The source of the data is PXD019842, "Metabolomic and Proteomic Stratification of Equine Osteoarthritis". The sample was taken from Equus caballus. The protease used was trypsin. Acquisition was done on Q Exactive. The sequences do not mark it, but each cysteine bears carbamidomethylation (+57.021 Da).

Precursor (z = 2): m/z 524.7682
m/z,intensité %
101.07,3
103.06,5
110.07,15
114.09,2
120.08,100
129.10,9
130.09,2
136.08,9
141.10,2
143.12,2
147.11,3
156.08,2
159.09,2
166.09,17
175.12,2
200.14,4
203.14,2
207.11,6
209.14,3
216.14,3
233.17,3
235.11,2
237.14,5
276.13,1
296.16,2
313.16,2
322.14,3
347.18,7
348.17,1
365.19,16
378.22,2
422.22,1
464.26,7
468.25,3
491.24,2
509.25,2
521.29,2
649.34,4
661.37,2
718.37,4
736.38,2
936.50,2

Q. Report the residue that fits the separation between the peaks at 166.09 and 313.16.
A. Measured gap 147.07 versus residue mass 147.07: a match to phenylalanine (F).

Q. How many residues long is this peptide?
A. Its length is 9 residues.

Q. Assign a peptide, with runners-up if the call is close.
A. NIHVGQSFF
Certainty: secure, 99%

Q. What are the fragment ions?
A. 120.08 immonium F, 166.09 y1, 365.19 b3, 110.07 immonium H, 347.18 b3-H2O, 464.26 b4, 207.11 internal SF-CO, 237.14 internal HV, 200.14 a2, 718.37 b7-H2O, 649.34 b6, 101.07 immonium Q, 209.14 internal HV-CO, 736.38 b7, 235.11 internal SF, 313.16 y2, 521.29 b5, 348.17 b3-NH3, 422.22 internal HVGQ

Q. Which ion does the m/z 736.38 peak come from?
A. The peak at m/z 736.38 comes from b7, that is, the first 7 residues (NIHVGQS), charge 1+.

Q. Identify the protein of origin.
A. Inter-alpha-trypsin inhibitor heavy chain 4 (ITIH4, A0A3Q2H3F6), residues 693 to 701.

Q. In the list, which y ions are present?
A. y1 and y2.